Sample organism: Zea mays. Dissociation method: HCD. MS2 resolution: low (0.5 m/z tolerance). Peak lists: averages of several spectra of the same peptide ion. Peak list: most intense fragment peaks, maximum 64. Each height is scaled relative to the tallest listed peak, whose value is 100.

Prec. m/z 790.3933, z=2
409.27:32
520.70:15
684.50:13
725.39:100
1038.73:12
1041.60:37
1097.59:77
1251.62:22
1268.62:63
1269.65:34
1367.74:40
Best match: VIVGNGPAFGC(+57.02)VMMK (0.90)
Theoretical neutral mass: 1578.7721 Da
Explained intensity: 89%
Backbone bonds with an ion: 6 of 14
Peaks accounted for: [(725.39, "y6"), (1097.59, "y10"), (1268.62, "y12"), (1367.74, "y13"), (1269.65, "y12 M+1"), (409.27, "y3"), (1251.62, "y12-NH3"), (520.70, "y9 2+"), (684.50, "y13 2+")]